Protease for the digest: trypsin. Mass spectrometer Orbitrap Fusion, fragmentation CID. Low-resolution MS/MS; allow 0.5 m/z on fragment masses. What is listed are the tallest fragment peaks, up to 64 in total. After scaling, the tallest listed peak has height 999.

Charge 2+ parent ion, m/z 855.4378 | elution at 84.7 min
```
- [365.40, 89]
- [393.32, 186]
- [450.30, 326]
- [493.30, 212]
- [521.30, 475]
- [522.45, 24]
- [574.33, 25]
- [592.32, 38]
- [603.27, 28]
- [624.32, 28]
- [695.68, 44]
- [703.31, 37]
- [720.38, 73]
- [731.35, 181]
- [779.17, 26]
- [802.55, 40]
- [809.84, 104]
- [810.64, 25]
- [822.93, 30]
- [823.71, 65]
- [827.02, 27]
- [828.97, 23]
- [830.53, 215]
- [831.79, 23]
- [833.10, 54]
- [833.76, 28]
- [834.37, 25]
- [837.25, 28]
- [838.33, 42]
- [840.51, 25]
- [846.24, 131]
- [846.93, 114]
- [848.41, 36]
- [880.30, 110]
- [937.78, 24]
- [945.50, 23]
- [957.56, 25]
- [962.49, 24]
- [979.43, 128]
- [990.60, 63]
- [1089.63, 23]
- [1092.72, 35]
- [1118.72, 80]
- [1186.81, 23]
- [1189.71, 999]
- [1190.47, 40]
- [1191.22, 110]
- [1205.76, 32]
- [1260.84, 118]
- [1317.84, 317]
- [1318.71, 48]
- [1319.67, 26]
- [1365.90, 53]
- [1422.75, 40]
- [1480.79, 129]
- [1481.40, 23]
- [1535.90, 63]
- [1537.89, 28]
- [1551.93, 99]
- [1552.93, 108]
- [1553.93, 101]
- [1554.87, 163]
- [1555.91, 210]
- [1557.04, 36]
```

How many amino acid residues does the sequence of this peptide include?
Peptide length = 13 residues.

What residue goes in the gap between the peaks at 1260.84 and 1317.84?
A difference of 57.00 is observed; it matches glycine (G), residue mass 57.02.

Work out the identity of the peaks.
y5 (592.32), y6 +Q (720.38), y7 +C(cam) (880.30), y8 +V (979.43), y9 +I (1092.72), y10 +P (1189.71), y11 +A (1260.84), y12 +G (1317.84), b1 +(tmt)-Y (393.32), b2 +G (450.30), b3 +A (521.30), b5 +PI (731.35), b6 +V (830.53), b7 +C(cam) (990.60), b8 +Q (1118.72), b9 +S (1205.76), b11 +C(cam)G (1422.75), b12 +L (1535.90), y5-H2O (574.33), a1 (365.40), a3 (493.30), a6 (802.55), precursor-H2O^2 (846.24), b3 isotope (522.45), y12 isotope (1318.71)

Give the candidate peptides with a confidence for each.
(tmt)-YGAPIVC(cam)QSC(cam)GLR (secure, 99%)

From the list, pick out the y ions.
y5, y6, y7, y8, y9, y10, y11 and y12.

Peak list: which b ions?
b1, b2, b3, b5, b6, b7, b8, b9, b11 and b12.

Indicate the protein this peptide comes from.
Uncharacterized protein (PAPYR_440, A0ABQ8UXI1), residues 250 to 262.